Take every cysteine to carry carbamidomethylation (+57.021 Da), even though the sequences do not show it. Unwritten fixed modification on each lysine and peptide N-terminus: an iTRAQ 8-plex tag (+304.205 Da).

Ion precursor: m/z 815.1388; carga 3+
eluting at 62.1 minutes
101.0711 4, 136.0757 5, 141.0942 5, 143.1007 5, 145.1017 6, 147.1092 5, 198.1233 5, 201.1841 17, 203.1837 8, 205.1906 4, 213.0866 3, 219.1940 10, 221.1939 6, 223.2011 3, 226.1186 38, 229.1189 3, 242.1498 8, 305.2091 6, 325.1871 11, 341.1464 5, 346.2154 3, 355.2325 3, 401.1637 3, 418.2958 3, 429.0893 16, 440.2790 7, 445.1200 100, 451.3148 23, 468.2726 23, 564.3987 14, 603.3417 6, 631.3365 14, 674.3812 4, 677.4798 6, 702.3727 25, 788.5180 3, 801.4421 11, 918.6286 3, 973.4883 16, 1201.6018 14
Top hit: YYAVGDIDPQVIQLLK
Match probability: 0.99
Modified residues: only the fixed ones
Formula: C100[13C]14H183N25[15N]2O31
Theoretical neutral mass: 2442.3984 Da
Error: -1.6 ppm
Backbone bonds with an ion: 10 of 15
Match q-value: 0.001
From protein: PAX-interacting protein 1 (Paxip1, A0ABK0M0L4)
Observed mass: 2442.395 Da
Order not shown by the fragments: G5-D6, I7-D8, P9-V11, I12-Q13
Marked peaks:
101.0711: immonium Q
136.0757: immonium Y
305.2091: intact tag
325.1871: internal-PQV
341.1464: internal-DPQ
355.2325: internal-IQL
401.1637: internal-GDID
440.2790: a1
451.3148: y1
468.2726: b1
564.3987: y2
603.3417: a2
631.3365: b2
674.3812: a3
677.4798: y3
702.3727: b3
788.5180: y4-17
801.4421: b4
918.6286: y5
973.4883: b6
1201.6018: b8

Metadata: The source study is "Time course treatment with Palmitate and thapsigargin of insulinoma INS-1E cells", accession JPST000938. The origin of the sample is Rattus rattus. Sample details: material: INS-1E insulinoma cells; strain: INS-1E. For digestion, trypsin was used. The instrument in this experiment was LTQ Orbitrap Velos; ions were fragmented by HCD.